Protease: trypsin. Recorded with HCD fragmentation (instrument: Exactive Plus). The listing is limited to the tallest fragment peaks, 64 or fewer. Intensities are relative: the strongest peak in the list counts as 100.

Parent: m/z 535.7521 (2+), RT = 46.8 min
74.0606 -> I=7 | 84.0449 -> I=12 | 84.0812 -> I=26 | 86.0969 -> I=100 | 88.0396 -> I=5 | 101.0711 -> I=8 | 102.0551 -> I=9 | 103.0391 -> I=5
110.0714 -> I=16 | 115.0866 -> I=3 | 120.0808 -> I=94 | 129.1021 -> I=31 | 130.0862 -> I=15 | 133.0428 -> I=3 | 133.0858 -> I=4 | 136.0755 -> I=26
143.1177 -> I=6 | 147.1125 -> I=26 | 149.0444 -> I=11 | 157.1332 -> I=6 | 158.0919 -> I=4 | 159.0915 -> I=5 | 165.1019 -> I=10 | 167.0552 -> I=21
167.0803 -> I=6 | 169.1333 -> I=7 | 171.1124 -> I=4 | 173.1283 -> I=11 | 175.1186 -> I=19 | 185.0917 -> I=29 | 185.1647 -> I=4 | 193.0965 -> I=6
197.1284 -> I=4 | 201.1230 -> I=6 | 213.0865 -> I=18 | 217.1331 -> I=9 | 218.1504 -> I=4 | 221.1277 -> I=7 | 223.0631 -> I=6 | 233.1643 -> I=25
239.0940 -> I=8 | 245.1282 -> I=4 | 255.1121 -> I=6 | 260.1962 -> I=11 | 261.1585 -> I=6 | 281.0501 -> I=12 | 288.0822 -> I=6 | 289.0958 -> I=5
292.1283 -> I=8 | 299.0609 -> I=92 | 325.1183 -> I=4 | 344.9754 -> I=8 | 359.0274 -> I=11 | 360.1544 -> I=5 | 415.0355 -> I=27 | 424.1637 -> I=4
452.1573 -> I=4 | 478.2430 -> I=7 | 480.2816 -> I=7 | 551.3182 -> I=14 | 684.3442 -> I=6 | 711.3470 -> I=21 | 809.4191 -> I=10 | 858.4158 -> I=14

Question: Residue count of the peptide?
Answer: 9 residues long.

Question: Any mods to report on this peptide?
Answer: Yes, it carries carbamidomethylation on C4.

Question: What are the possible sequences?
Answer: DPFC(+57.02)AGYLK
Confidence: firm

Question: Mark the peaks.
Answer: imm(K-NH3) = 84.0812 | imm(L/I) = 86.0969 | a1 = 88.0396 | imm(F) = 120.0808 | y1-H2O = 129.1021 | y1-NH3 = 130.0862 | imm(C(cam)) = 133.0428 | imm(Y) = 136.0755 | y1 = 147.1125 | a2 = 185.0917 | b2 = 213.0865 | internal PF-CO = 217.1331 | internal PF = 245.1282 | y2 = 260.1962 | internal C(+57.02)AG = 289.0958 | internal AGY = 292.1283 | b3 = 360.1544 | internal C(+57.02)AGY = 452.1573 | y8++ = 478.2430 | y4 = 480.2816 | y5 = 551.3182 | y6 = 711.3470 | y7 = 858.4158

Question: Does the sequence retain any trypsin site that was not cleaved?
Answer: No missed cleavages.

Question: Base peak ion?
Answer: At m/z 86.0969: imm(L/I), corresponding to the immonium ion of leucine or isoleucine.

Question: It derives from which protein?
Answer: 5-methyltetrahydrofolate--homocysteine S-methyltransferase (Moth_1207, Q2RJ68), residues 249 to 257 (other genes whose proteins hold it: 1).